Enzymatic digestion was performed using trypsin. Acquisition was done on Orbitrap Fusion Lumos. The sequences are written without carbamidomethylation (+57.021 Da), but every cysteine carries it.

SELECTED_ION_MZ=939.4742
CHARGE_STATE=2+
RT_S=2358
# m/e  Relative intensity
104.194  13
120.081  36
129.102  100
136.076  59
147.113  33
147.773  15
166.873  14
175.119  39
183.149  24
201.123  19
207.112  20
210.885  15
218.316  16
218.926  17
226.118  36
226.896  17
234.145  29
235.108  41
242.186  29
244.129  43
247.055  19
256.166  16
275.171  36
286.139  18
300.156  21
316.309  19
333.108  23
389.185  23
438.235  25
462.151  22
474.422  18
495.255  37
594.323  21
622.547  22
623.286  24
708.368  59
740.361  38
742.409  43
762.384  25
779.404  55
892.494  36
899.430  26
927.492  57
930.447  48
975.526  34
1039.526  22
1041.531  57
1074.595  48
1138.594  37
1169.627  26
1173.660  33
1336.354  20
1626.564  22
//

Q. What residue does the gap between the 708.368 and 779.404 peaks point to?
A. Spacing 71.036 -> alanine (A), residue mass 71.037.

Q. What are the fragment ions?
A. [(129.102, "y1-H2O"), (136.076, "imm(Y)"), (708.368, "y8"), (779.404, "y9"), (1074.595, "y12-CH4SO"), (235.108, "b2"), (740.361, "b6"), (1138.594, "y12"), (495.255, "y5"), (892.494, "y10"), (275.171, "y3"), (975.526, "y11-CH4SO"), (147.113, "y1"), (1173.660, "y13-CH4SO"), (438.235, "y4"), (762.384, "y9-NH3"), (623.286, "b5-H2O"), (389.185, "int. M(ox)LAG"), (1039.526, "y11"), (594.323, "y6"), (207.112, "a2"), (201.123, "y2-NH3")]

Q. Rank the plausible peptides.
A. YAYDKVVM(ox)LAGGVGYGAK (0.99)

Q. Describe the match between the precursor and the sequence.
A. m/z calculated: 939.4769. Resulting error: -2.9 ppm.